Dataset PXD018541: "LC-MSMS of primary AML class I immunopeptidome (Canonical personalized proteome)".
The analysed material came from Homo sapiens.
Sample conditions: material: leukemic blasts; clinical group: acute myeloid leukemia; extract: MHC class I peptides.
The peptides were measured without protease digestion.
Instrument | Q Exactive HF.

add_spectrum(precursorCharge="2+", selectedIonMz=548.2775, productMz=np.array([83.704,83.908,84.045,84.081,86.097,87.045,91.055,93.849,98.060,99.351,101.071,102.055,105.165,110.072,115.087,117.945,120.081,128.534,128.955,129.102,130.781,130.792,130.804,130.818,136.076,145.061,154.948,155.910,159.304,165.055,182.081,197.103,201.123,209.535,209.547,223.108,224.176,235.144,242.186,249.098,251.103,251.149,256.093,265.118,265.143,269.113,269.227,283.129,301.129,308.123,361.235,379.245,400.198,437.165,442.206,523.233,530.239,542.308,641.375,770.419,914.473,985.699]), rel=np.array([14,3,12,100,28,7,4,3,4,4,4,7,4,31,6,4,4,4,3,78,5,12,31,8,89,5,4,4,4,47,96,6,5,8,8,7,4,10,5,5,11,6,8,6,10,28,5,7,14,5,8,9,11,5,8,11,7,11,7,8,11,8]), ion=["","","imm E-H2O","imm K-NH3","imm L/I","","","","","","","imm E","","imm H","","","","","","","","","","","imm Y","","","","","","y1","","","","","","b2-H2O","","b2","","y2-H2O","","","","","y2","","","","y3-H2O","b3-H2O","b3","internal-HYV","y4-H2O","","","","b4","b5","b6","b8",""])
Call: KLHYVEGSY (confidence 0.99)
Modifications: none
Monoisotopic mass: 1094.5397 Da
Precursor error: +0.7 ppm
Matched intensity: 54%
Cleavages seen: 7 of 8
Source protein: Tetratricopeptide repeat protein 7A (TTC7A, Q9ULT0)
Location: 129-137
Order not shown by the fragments: K1-L2